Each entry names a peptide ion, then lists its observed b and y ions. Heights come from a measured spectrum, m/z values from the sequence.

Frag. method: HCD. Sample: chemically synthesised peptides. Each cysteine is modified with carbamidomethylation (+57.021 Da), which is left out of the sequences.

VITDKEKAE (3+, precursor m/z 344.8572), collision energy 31
mz[148.060]=54 = y1
mz[213.160]=8 = b2
mz[219.098]=25 = y2
mz[302.669]=21 = y5(2+)
mz[347.193]=39 = y3
mz[360.182]=34 = y6(2+)
mz[410.706]=100 = y7(2+)
mz[467.248]=32 = y8(2+)
mz[476.235]=44 = y4
mz[604.330]=53 = y5
mz[719.357]=46 = y6
mz[820.405]=54 = y7

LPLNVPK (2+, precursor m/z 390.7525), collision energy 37
mz[147.113]=12 = y1
mz[211.144]=25 = b2
mz[244.166]=100 = y2
mz[334.211]=21 = y6(2+)
mz[343.234]=9 = y3
mz[438.271]=2 = b4
mz[457.277]=12 = y4
mz[570.361]=22 = y5
mz[667.414]=7 = y6

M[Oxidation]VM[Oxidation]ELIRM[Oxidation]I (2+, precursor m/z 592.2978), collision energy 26
mz[247.111]=45 = b2
mz[279.137]=13 = y2
mz[394.146]=25 = b3
mz[435.238]=78 = y3
mz[453.233]=10 = b7(2+)
mz[469.246]=17 = y7(2+)
mz[518.780]=7 = y8(2+)
mz[523.189]=21 = b4
mz[526.750]=33 = b8(2+)
mz[548.323]=54 = y4
mz[636.273]=30 = b5
mz[661.407]=27 = y5
mz[749.357]=16 = b6
mz[790.449]=48 = y6
mz[905.458]=12 = b7
mz[937.485]=100 = y7
mz[1036.553]=10 = y8
mz[1052.494]=3 = b8

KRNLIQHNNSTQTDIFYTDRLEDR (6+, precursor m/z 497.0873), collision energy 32
mz[175.119]=45 = y1
mz[290.146]=19 = y2
mz[313.211]=2 = b5(2+)
mz[344.690]=24 = y5(2+)
mz[356.509]=2 = y8(3+)
mz[373.544]=8 = b9(3+)
mz[402.204]=8 = y6(2+)
mz[402.555]=6 = b10(3+)
mz[405.532]=3 = y9(3+)
mz[436.237]=5 = b11(3+)
mz[445.770]=4 = b7(2+)
mz[452.728]=43 = y7(2+)
mz[478.924]=4 = b12(3+)
mz[502.791]=7 = b8(2+)
mz[512.330]=2 = b4
mz[512.606]=4 = b13(3+)
mz[532.273]=6 = y4
mz[534.259]=100 = y8(2+)
mz[550.948]=2 = b14(3+)
mz[559.812]=19 = b9(2+)
mz[603.329]=15 = b10(2+)
mz[607.794]=98 = y9(2+)
mz[625.414]=3 = b5
mz[653.852]=17 = b11(2+)
mz[664.336]=22 = y10(2+)
mz[688.374]=2 = y5
mz[717.882]=12 = b12(2+)
mz[721.849]=5 = y11(2+)
mz[753.473]=3 = b6
mz[768.406]=3 = b13(2+)
mz[772.373]=2 = y12(2+)
mz[825.919]=16 = b14(2+)

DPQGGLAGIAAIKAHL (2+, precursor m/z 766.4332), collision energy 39
mz[132.102]=10 = y1
mz[213.087]=33 = b2
mz[269.161]=100 = y2
mz[340.198]=38 = y3
mz[341.146]=28 = b3
mz[398.167]=15 = b4
mz[455.188]=49 = b5
mz[468.293]=66 = y4
mz[539.343]=2 = y11(2+)
mz[568.273]=20 = b6
mz[581.377]=17 = y5
mz[639.310]=12 = b7
mz[652.414]=15 = y6
mz[696.331]=9 = b8
mz[708.920]=2 = y15(2+)
mz[723.451]=22 = y7
mz[836.535]=5 = y8
mz[880.452]=2 = b10
mz[893.557]=17 = y9
mz[951.489]=2 = b11
mz[964.594]=14 = y10
mz[1077.678]=4 = y11
mz[1134.699]=5 = y12
mz[1191.721]=13 = y13

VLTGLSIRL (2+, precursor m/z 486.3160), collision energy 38
mz[213.160]=27 = b2
mz[288.203]=7 = y2
mz[314.207]=2 = b3
mz[371.229]=3 = b4
mz[401.287]=7 = y3
mz[488.319]=37 = y4
mz[601.403]=13 = y5
mz[658.425]=43 = y6
mz[759.472]=100 = y7
mz[872.556]=11 = y8

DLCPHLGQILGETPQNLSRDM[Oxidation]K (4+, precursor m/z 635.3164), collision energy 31
mz[147.113]=13 = y1
mz[229.118]=17 = b2
mz[294.148]=19 = y2
mz[389.149]=8 = b3
mz[409.175]=4 = y3
mz[461.216]=8 = b8(2+)
mz[504.251]=6 = y8(2+)
mz[517.758]=4 = b9(2+)
mz[552.777]=48 = y9(2+)
mz[565.276]=4 = y4
mz[574.300]=4 = b10(2+)
mz[603.301]=25 = y10(2+)
mz[652.308]=10 = y5
mz[667.822]=10 = y11(2+)
mz[685.021]=23 = y18(3+)
mz[696.333]=100 = y12(2+)
mz[717.372]=29 = y19(3+)
mz[717.856]=10 = b13(2+)
mz[736.345]=6 = b6
mz[752.875]=54 = y13(2+)
mz[765.392]=17 = y6
mz[766.382]=6 = b14(2+)
mz[770.716]=19 = y20(3+)
mz[793.366]=4 = b7
mz[808.411]=6 = y21(3+)
mz[809.417]=12 = y14(2+)
mz[873.446]=6 = y15(2+)
mz[879.435]=8 = y7
mz[901.957]=10 = y16(2+)
mz[921.425]=37 = b8
mz[958.499]=4 = y17(2+)
mz[1007.494]=4 = y8
mz[1034.509]=27 = b9
mz[1104.547]=13 = y9

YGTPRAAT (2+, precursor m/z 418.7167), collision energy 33
mz[120.066]=17 = y1
mz[221.092]=47 = b2
mz[258.150]=10 = y5(2+)
mz[418.241]=8 = y4
mz[515.294]=94 = y5
mz[616.341]=27 = y6
mz[673.363]=100 = y7

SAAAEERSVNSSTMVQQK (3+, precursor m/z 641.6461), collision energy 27
mz[147.113]=11 = y1
mz[159.076]=39 = b2
mz[230.114]=21 = b3
mz[275.171]=4 = y2
mz[301.151]=7 = b4
mz[502.298]=11 = y4
mz[551.760]=7 = b11(2+)
mz[633.339]=7 = y5
mz[682.851]=4 = y12(2+)
mz[734.387]=18 = y6
mz[747.372]=21 = y13(2+)
mz[802.369]=7 = b8
mz[811.894]=36 = y14(2+)
mz[821.419]=7 = y7
mz[847.412]=71 = y15(2+)
mz[882.931]=100 = y16(2+)
mz[901.437]=7 = b9
mz[908.451]=7 = y8
mz[918.449]=7 = y17(2+)
mz[1022.494]=11 = y9